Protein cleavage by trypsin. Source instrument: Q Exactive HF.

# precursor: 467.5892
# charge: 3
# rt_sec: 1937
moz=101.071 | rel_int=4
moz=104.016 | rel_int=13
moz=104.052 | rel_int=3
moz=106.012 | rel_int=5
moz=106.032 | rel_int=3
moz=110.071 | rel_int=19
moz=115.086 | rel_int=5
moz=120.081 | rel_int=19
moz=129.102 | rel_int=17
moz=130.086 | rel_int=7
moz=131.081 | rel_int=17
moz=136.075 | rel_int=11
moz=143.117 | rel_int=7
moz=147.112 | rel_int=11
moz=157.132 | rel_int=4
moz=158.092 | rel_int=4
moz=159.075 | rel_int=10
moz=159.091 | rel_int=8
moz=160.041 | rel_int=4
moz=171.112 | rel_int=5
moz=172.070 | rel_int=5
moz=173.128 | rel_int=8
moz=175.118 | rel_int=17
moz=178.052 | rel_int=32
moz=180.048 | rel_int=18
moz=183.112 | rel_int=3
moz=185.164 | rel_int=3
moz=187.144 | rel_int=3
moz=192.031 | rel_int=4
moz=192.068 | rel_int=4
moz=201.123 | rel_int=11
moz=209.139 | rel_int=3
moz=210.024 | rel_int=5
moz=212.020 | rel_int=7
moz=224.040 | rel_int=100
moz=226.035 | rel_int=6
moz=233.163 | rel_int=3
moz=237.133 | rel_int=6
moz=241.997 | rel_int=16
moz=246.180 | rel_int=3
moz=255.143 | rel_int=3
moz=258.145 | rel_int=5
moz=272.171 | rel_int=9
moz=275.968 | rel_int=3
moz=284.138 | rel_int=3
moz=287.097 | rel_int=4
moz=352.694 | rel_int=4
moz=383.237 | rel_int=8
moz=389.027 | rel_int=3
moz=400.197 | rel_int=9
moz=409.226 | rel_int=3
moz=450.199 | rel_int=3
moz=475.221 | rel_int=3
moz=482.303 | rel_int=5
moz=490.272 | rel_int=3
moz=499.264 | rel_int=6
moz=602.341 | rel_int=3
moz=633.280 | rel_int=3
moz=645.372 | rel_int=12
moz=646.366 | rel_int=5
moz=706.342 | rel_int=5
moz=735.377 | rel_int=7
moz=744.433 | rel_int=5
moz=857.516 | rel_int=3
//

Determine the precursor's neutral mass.
1399.746 Da, obtained as 3 × (m/z − 1.00728).

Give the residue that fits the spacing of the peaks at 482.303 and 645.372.
With a residue mass of 163.063, tyrosine (Y) matches the gap of 163.069.

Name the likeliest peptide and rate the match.
SAVNGDLVYVHVK 99%

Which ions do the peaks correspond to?
110.071: immonium H
129.102: y1-H2O
131.081: a2
645.372: y5
147.112: y1
136.075: immonium Y
159.075: b2
400.197: int YVH
383.237: y3
130.086: y1-NH3
499.264: int VYVH
744.433: y6
482.303: y4
258.145: b3
287.097: int NGD
246.180: y2
857.516: y7

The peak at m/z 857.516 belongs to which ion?
That's y7 at m/z 857.516, in other words the last 7 residues (LVYVHVK), charge 1+.